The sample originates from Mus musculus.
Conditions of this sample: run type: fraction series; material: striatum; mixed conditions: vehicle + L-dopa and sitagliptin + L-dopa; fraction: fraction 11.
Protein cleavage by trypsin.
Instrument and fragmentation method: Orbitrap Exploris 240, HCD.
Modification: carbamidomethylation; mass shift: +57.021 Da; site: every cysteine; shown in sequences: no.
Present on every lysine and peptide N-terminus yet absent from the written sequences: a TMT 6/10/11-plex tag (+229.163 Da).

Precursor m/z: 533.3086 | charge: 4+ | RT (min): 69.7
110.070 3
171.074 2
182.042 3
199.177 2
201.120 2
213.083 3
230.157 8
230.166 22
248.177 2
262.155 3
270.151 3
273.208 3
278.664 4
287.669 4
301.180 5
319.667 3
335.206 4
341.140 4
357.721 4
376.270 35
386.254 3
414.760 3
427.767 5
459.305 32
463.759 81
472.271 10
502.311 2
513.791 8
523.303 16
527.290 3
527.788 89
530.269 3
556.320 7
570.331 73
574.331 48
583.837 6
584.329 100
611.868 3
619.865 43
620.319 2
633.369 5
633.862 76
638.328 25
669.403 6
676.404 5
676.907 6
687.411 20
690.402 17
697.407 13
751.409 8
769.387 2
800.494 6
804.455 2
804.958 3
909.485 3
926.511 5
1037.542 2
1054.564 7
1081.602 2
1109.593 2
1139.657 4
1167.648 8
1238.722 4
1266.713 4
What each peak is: 376.270 y1, 523.303 y2, 262.155 y2^2+, 638.328 y3, 319.667 y3^2+, 751.409 y4, 301.180 b4^2+, 357.721 b5^2+, 926.511 b7, 463.759 b7^2+, 1054.564 b8, 527.788 b8^2+, 1167.648 b9, 584.329 b9^2+, 1266.713 b10, 633.862 b10^2+, 690.402 b11^2+, 804.455 b13^2+, 459.305 y2-64, 230.157 y2-64^2+, 574.331 y3-64, 620.319 y3-18, 287.669 y3-64^2+, 687.411 y4-64, 800.494 y5-64, 697.407 b5-17, 909.485 b7-17, 1037.542 b8-17, 1139.657 a9, 1238.722 a10, 213.083 int. PD, 341.140 int. PDQ, 230.166 whole tag, 804.958 b13^2+ M+1
Leading candidate: GTGRIPDQLVILDM[Oxidation]K (near certain, 99%)
Molecular formula: C88[13C]8H166N22[15N]2O27S
Theoretical neutral mass: 2129.2284 Da
Mass error: -10.8 ppm
Backbone bonds with an ion: 10 of 14
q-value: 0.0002